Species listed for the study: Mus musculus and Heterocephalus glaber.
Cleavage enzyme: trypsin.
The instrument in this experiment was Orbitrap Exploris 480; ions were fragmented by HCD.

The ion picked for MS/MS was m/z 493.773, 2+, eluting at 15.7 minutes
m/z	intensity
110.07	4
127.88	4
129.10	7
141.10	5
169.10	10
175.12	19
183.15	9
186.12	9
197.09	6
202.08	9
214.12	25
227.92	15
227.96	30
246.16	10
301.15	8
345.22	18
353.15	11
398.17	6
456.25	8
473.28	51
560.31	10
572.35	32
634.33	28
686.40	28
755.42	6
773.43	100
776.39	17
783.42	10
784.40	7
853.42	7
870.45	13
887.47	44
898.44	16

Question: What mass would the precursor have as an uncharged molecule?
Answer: Neutral mass: 985.531 Da; formula: (m/z − 1.00728) × 2.

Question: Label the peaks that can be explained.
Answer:
175.12 → y1+ +R
246.16 → y2+ +A
345.22 → y3+ +V
473.28 → y4+ +Q
572.35 → y5+ +V
686.40 → y6+ +N
773.43 → y7+ +S
887.47 → y8+ +N
214.12 → b2+ +VN
301.15 → b3+ +S
456.25 → y4-NH3+
755.42 → y7-H2O+
870.45 → y8-NH3+
197.09 → b2-NH3+
398.17 → b4-NH3+
186.12 → a2+
202.08 → internal NS

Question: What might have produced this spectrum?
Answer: VNSNVQVAR
Confidence in the match: 99%